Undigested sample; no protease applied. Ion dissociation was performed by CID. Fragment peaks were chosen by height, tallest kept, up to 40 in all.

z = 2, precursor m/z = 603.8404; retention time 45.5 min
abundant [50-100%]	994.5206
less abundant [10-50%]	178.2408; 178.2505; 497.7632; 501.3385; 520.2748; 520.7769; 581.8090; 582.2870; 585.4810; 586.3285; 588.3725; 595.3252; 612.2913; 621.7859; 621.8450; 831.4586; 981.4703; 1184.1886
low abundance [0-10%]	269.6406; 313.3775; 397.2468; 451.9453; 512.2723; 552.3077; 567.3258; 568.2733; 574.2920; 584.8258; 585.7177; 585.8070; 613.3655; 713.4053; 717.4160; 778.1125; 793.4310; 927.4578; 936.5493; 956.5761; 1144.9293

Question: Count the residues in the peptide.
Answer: Residue count: 10.

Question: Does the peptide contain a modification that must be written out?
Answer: None to report.

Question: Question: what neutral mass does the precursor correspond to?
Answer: 1205.666 Da, from (m/z − 1.00728) × 2.

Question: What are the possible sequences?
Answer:
1. VLYNESLQLK, 0.99

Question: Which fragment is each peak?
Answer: 501.3385 is y4; 588.3725 is y5; 717.4160 is y6; 831.4586 is y7; 994.5206 is y8; 497.7632 is y8++; 595.3252 is parent-NH3++

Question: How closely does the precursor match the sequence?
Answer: The m/z should be 603.8401 in theory, so the error is +0.5 ppm.